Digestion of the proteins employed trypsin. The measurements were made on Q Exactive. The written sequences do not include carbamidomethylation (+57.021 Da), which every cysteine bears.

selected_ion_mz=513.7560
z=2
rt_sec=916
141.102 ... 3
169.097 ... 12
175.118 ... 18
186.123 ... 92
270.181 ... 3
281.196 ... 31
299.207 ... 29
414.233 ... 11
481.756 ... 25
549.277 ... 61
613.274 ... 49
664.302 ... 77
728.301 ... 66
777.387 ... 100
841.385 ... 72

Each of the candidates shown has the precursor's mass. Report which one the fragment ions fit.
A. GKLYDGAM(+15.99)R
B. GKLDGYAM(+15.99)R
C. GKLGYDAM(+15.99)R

GKLDGYAM(+15.99)R, candidate B. Matches (b and y ions) = 5 for A, 7 for B and 5 for C.

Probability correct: 99%
Assigned peaks: {"169.097": "b2-NH3", "175.118": "y1", "186.123": "b2", "281.196": "b3-H2O", "299.207": "b3", "414.233": "b4", "481.756": "prec-CH4SO++", "549.277": "y5-CH4SO", "613.274": "y5", "664.302": "y6-CH4SO", "728.301": "y6", "777.387": "y7-CH4SO", "841.385": "y7"}